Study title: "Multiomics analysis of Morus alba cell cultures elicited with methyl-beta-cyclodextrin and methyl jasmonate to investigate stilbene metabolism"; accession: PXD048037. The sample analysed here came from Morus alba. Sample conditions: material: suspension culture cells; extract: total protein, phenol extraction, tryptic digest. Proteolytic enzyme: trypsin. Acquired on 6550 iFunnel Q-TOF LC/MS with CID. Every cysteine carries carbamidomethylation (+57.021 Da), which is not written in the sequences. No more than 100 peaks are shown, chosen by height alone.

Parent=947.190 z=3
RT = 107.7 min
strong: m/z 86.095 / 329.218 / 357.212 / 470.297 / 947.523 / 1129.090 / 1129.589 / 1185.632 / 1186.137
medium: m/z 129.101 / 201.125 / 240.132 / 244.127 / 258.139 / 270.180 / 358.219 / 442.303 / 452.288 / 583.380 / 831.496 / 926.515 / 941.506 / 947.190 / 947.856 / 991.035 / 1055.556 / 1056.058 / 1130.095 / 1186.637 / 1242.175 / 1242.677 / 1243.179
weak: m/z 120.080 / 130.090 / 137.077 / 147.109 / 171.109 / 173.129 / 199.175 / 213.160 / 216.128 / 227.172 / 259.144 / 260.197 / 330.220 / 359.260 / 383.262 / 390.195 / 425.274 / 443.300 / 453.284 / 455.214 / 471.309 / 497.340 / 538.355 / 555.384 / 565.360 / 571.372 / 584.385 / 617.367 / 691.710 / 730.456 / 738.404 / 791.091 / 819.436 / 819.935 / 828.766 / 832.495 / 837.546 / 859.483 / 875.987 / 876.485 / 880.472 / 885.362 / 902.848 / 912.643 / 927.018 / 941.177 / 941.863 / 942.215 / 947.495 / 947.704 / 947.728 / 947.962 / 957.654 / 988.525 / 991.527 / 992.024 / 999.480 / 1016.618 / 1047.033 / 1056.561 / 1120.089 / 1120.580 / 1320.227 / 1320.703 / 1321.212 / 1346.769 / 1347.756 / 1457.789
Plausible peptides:
1. LSGVILFEETLYQSTAAGKPFVEVLK (99%)
Modified residues: none | Formula: C133H211N29O39 | Monoisotopic mass: 2838.5419 Da | Precursor neutral mass: 2838.548 Da | Order taken from the database: L1-S2, G3-V4, Y12-Q13, S14-A17, G18-K19, P20-E23, L25-K26
Peak annotations:
y2 260.20
y3 359.26
y7 831.50
y9 1016.62
y13 1346.77
y15++ 819.44
y16++ 875.99
y17++ 926.52
y18++ 991.04
y19++ 1055.56
y20++ 1129.09
y21++ 1185.63
y22++ 1242.18
y24++ 1320.23
b2 201.13
b4 357.21
b5 470.30
b6 583.38
b7 730.46
b8 859.48
b9 988.53
y1-H2O 129.10
y14-NH3 1457.79
y19-NH3++ 1047.03
y20-H2O++ 1120.09
b3-H2O 240.13
b5-H2O 452.29
a2 173.13
a4 329.22
a5 442.30
a6 555.38
p-H2O+++ 941.18
p+++ 947.19
int VI 213.16
int SGV 244.13
int GVI 270.18
int GVIL 383.26
L/I immonium 86.10
F immonium 120.08
a4 iso1 330.22
b4 iso1 358.22
b6 iso1 584.39
y15++ iso1 819.94
y7 iso1 832.50
y16++ iso1 876.49
y17++ iso1 927.02
p-H2O+++ iso1 941.51
p+++ iso1 947.52
p+++ iso2 947.86
y19++ iso1 1056.06
y19++ iso2 1056.56
y20++ iso1 1129.59
y20++ iso2 1130.10
y21++ iso1 1186.14
y21++ iso2 1186.64
y22++ iso1 1242.68
y22++ iso2 1243.18